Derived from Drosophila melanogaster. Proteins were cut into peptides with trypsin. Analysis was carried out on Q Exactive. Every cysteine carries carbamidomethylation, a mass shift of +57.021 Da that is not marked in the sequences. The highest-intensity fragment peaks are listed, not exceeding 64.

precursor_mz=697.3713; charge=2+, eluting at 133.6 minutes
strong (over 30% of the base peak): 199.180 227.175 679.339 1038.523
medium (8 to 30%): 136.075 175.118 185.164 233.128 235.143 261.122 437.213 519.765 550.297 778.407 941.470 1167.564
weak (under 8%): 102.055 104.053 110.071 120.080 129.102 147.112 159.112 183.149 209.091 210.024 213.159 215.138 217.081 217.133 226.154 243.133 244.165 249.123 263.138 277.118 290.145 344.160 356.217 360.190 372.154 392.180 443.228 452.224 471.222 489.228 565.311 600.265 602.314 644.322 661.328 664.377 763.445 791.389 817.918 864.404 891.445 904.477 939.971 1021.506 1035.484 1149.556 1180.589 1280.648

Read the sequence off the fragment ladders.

The precursor at m/z 697.3713, charge 2+, has a neutral mass of 1392.728 Da.

From the C-terminus, the y series, with water plus one proton (19.018) as its origin:
y1 175.118: +156.100 = R
y2 290.145: +115.027 = D
y3 437.213: +147.068 = F
y4 550.297: +113.084 = L/I
y5 679.339: +129.042 = E
y6 778.407: +99.068 = V
y7 941.470: +163.063 = Y
y8 1038.523: +97.053 = P
y9 1167.564: +129.041 = E
y10 1280.648: +113.084 = L/I
End of the y ladder to MH+: 113.09 = L/I

b ladder, starting at 1.007 for a proton, read from the N-terminus:
b2 227.175: +226.168 = maybe L/I + L/I
b3 356.217: +129.042 = E

Assigned peptide ILEPYVEIFDR, theoretical mass 1392.729 Da. Note that the steps do not separate L from I.

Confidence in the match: almost certain
Peak assignments:
- 102.055: immonium E
- 120.080: immonium F
- 136.075: immonium Y
- 175.118: y1
- 199.180: a2
- 215.138: int. LE-CO
- 227.175: b2
- 233.128: int. PY-CO
- 235.143: int. YV-CO
- 243.133: int. LE
- 261.122: int. PY
- 263.138: int. YV
- 290.145: y2
- 356.217: b3
- 360.190: int. PYV
- 392.180: int. YVE
- 437.213: y3
- 519.765: y8++
- 550.297: y4
- 602.314: int. PYVEI
- 661.328: y5-H2O
- 679.339: y5
- 778.407: y6
- 941.470: y7
- 1038.523: y8
- 1149.556: y9-H2O
- 1167.564: y9
- 1280.648: y10
Further peaks fit a co-eluting peptide: SINHIVVPMSAEDEKVLNDGMAGMVK (4+), giving y1 147.112, b4 452.224, b5 565.311, b6 664.377, b7 763.445